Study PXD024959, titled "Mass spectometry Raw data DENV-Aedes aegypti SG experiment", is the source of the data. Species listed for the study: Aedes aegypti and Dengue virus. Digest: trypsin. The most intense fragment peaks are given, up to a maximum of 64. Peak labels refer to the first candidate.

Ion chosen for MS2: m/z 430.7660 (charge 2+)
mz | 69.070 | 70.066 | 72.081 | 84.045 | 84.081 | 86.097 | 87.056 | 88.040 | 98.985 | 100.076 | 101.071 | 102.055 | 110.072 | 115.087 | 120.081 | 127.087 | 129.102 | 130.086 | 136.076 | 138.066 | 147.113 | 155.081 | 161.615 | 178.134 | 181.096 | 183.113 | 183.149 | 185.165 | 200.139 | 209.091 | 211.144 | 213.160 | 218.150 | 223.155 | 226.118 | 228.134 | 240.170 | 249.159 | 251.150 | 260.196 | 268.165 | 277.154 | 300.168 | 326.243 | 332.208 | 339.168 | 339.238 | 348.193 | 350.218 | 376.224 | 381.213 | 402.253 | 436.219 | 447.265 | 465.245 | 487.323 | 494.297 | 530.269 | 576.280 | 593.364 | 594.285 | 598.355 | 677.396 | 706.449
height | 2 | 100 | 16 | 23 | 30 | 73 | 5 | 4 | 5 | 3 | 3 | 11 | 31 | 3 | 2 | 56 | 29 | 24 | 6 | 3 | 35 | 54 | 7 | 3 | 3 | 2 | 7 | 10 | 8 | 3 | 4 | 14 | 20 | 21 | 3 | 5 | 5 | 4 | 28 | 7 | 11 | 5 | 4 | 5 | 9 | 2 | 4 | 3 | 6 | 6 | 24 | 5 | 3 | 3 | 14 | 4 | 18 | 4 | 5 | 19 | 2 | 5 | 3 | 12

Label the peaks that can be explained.
147.113,y(1)
218.150,y(2)
381.213,y(3)
494.297,y(4)
593.364,y(5)
706.449,y(6)
402.253,y(7) 2+
155.081,b(2)
268.165,b(3)
129.102,y(1)-H2O
130.086,y(1)-NH3
200.139,y(2)-H2O
127.087,a(2)
240.170,a(3)
183.149,PL-CO internal
185.165,LV-CO internal
211.144,PL internal
213.160,LV internal
249.159,IY-CO internal
277.154,IY internal
326.243,LVI internal
348.193,IYA internal
376.224,VIY internal
70.066,immonium P
72.081,immonium V
84.081,immonium K-NH3
86.097,immonium L/I
136.076,immonium Y

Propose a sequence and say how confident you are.
GPLVIYAK
Reliability: high, 99%

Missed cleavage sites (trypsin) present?
The peptide contains none.

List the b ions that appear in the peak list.
b2 and b3.

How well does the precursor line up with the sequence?
Expected m/z 430.7656; deviation +0.8 ppm.